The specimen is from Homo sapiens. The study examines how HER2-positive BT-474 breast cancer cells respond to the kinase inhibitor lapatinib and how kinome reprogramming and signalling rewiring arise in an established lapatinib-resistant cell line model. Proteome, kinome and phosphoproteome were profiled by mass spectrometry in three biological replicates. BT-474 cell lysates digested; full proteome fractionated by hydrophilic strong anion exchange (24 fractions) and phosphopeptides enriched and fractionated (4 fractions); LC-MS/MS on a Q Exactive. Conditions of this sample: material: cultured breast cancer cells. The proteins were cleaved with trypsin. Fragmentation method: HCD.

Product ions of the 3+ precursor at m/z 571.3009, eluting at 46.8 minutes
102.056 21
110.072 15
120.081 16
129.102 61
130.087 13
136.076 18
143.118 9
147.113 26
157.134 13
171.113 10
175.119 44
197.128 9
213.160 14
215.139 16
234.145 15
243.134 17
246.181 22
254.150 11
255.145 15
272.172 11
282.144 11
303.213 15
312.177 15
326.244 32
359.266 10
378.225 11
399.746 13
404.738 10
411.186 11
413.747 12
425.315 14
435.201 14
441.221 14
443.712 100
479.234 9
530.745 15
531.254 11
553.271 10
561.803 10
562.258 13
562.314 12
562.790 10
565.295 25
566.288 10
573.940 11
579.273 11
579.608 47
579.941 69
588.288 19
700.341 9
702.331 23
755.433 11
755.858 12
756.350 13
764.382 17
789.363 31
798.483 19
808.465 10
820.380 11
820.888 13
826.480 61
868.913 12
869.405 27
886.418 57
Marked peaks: {"E immonium": 102.056, "H immonium": 110.072, "F immonium": 120.081, "a1+": 143.118, "b1+": 171.113, "y1+": 175.119, "EI-CO internal": 215.139, "EI internal": 243.134, "y2+": 312.177, "b6++": 378.225, "b7-H2O++": 404.738, "b7++": 413.747, "y7-NH3++": 435.201, "y3+": 441.221, "y7++": 443.712, "y8++": 479.234, "precursor-H2O+++": 565.295, "y4+": 588.288, "y5+": 702.331, "b6+": 755.433, "y6+": 789.363, "a7+": 798.483, "b7-H2O+": 808.465, "b7+": 826.480, "y7+": 886.418}
Interpretation: (ac)-KRVEISAPSNFEHR (99%)
Modified residues: acetylation on the N-terminus
Molecular formula: C74H118N24O23
Bond coverage: 9 of 13
Organism: Homo sapiens